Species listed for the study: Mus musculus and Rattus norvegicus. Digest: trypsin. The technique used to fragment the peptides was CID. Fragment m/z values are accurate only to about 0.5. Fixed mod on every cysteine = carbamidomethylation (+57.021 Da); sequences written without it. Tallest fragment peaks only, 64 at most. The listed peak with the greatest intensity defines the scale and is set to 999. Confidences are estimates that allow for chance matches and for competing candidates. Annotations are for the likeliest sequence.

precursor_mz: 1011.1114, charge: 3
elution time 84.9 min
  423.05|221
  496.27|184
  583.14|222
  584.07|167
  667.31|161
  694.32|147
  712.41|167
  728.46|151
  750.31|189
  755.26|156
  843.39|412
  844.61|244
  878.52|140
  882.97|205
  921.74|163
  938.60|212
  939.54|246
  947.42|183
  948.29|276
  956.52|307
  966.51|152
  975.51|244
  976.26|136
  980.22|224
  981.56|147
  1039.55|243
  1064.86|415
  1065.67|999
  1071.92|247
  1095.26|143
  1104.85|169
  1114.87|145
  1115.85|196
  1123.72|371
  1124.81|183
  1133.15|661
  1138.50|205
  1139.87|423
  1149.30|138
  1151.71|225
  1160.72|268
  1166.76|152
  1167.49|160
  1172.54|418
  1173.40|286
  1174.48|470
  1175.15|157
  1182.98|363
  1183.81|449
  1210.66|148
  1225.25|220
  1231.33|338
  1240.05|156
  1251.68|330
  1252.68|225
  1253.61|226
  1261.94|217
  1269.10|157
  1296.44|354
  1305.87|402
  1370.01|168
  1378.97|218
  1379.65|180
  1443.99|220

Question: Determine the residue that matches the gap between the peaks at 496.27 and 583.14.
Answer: A gap of 86.87 fits serine (S), residue mass 87.03.

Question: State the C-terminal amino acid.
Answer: R, that is, arginine.

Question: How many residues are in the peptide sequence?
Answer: Length: 26 residues.

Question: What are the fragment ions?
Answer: y10 at 1172.54, y7 at 843.39, y21^2+ at 1182.98, b11 at 1251.68, y8 at 956.52, y10 13C at 1173.40, b20^2+ at 1160.72, y18^2+ at 1039.55, b11 13C at 1252.68, b20-18^2+ at 1151.71, y5 at 583.14, b3 at 423.05, b21^2+ at 1225.25, y24^2+ or b24^2+ at 1378.97, y16-18^2+ or y8-18 at 938.60, b10 at 1138.50, b6-18 at 750.31, y4 at 496.27, y16^2+ at 947.42, y6 at 712.41, b5 at 667.31, y22^2+ at 1240.05, y6-18 at 694.32, b19^2+ or y19-18^2+ at 1095.26

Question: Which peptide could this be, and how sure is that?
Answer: DCFMITGEAILDFNTMSEIMESGYTR, probability 99%

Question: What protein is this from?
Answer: Metal transporter CNNM2 (Cnnm2, Q3TWN3, Mus musculus), residues 455 to 480 (not unique: other genes encoding it, 2).